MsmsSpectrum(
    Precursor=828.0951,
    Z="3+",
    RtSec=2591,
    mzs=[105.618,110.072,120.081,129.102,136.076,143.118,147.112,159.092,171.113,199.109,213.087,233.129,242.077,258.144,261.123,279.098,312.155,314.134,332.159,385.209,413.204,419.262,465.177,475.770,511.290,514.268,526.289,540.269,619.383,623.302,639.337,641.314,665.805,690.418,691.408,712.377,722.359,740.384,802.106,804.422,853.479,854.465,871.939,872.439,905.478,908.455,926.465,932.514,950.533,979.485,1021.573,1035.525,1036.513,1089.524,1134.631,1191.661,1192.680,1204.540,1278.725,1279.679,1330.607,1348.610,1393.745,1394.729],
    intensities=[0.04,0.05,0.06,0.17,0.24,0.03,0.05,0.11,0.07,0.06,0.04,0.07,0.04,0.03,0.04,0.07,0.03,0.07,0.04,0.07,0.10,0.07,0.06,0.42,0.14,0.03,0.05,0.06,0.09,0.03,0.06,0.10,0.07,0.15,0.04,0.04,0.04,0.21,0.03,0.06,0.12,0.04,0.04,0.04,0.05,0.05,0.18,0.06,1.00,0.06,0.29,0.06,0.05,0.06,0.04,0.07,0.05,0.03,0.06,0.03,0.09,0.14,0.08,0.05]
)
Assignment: TPDVLDVWYDSGLAPYASIGSKK (confidence 98%)
Mods: none; Elemental formula: C114H172N26O36; Intensity explained: 86%; Bonds covered: 18 of 22; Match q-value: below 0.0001; Source protein: Isoleucine--tRNA ligase (ileS, Q6LX78); Location: 526-548; Taxon: Methanococcus maripaludis; Observed mass: 2481.263 Da; Residues whose order the peaks leave open: T1-P2, S18-I19, G20-K22
Matched peaks:
129.10  y1-H2O
136.08  Y immonium
147.11  y1
159.09  W immonium
171.11  a2
199.11  b2
213.09  internal PD
233.13  internal PY-CO
258.14  internal SGL
261.12  internal PY
279.10  internal YD
312.16  internal PDV
314.13  b3
332.16  internal APY
385.21  a4
413.20  b4
419.26  y4
465.18  internal WYD
475.77  y9 2+
511.29  y10 2+
514.27  internal LDVW
526.29  b5
540.27  internal PDVLD
619.38  y6
623.30  b6-H2O
639.34  internal PDVLDV
641.31  b6
690.42  y7
740.38  b7
853.48  y8
871.94  y16 2+
872.44  y16 2+ M+1
908.46  b8-H2O
926.47  b8
932.51  y9-H2O
950.53  y9
1021.57  y10
1035.53  y19 2+
1089.52  b9
1191.66  y12
1204.54  b10
1278.73  y13
1330.61  b12-H2O
1348.61  b12
1393.75  y14

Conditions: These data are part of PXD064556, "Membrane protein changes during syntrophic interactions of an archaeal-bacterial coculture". Species listed for the study: Nitratidesulfovibrio vulgaris str. Hildenborough and Methanococcus maripaludis S2. Recorded for this sample: treatment: monoculture; material: whole cells; medium: CCMA medium, anaerobic, 37 °C; time: stationary phase. The digest was prepared with trypsin. The spectra come from Orbitrap Exploris 480, and fragmentation was by HCD.